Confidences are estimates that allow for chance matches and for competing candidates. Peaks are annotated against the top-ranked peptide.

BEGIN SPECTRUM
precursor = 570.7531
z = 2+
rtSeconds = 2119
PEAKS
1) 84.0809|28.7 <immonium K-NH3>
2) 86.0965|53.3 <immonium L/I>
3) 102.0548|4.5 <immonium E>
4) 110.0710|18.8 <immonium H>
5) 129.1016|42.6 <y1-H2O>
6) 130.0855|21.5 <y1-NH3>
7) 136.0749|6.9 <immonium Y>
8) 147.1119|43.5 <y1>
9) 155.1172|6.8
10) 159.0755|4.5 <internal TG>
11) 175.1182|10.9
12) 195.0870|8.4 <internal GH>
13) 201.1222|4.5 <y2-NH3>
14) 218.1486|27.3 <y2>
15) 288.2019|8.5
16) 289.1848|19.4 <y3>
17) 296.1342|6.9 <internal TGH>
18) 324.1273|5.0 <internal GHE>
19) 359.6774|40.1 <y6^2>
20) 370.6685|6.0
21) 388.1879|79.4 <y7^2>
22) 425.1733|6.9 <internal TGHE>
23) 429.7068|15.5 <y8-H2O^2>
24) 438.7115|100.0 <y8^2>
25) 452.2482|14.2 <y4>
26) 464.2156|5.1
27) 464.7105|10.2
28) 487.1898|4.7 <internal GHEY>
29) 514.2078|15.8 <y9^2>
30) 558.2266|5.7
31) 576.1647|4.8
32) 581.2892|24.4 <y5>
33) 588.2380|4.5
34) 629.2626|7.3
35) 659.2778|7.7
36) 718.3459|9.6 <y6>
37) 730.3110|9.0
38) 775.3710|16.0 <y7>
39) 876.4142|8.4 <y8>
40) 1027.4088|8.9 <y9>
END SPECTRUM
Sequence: LC[+47.9847]TGHEYAAK
Chance of being right: 0.90
Modified residues: trioxidation on C2; Species: Mus musculus; Order not fixed by the main ion series: none

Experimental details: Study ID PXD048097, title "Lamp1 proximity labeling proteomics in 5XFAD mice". The specimen is from Mus musculus. Conditions of this sample: treatment: proximity labeling with Lamp1 bait. Digestion protease: trypsin. Setup: Q Exactive, HCD.